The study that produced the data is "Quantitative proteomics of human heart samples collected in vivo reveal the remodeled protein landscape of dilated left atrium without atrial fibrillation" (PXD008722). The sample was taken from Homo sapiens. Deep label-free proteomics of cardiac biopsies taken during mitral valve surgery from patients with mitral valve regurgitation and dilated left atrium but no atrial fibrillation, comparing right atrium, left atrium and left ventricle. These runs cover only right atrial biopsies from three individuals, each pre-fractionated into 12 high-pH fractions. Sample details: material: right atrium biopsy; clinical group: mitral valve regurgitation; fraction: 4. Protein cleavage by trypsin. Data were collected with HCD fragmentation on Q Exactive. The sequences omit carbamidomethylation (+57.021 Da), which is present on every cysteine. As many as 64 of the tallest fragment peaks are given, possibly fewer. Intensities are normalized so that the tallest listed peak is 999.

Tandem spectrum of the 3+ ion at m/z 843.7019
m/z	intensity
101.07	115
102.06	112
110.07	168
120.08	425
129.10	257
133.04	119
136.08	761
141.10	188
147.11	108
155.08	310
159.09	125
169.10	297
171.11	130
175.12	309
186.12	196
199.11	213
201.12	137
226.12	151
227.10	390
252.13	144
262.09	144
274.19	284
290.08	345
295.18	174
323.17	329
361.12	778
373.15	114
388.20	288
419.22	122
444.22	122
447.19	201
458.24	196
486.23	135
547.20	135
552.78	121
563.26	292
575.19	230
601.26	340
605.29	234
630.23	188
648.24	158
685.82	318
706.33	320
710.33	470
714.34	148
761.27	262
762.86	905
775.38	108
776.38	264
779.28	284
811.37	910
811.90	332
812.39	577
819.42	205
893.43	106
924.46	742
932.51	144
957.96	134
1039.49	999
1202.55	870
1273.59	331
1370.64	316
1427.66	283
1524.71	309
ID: CEAWTMPEPGPAYDLTFCEVR (99%)
Molecular formula: C111H161N27O35S3; Calculated mass: 2528.0811 Da; Precursor error: +1.1 ppm; Share of listed intensity explained: 74%; Cleavages seen: 17 of 20; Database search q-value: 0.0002; From protein: Myomesin-2 (MYOM2, P54296); Location: 805-825; Species: Homo sapiens
Ion assignments: y8 1039.49, y6 811.37, y13++ 762.86, y9 1202.55, b3 361.12, Imm-Y 136.08, y7 924.46, y5 710.33, Imm-F 120.08, PE internal 227.10, b2 290.08, PGPAYD internal 601.26, y10 1273.59, PGPA internal 323.17, y11++ 685.82, y11 1370.64, PG internal 155.08, y1 175.12, y13 1524.71, PA internal 169.10, y4 563.26, y2 274.19, b6 779.28, y12 1427.66, b6-H2O 761.27, PE-CO internal 199.11, PAYD internal 447.19, PA-CO internal 141.10, b5-H2O 630.23, b5 648.24, GPA internal 226.12, y12++ 714.34, PGP internal 252.13, a2 262.09, b4 547.20, PGPAY internal 486.23, Imm-W 159.09, a1 133.04, Imm-E 102.06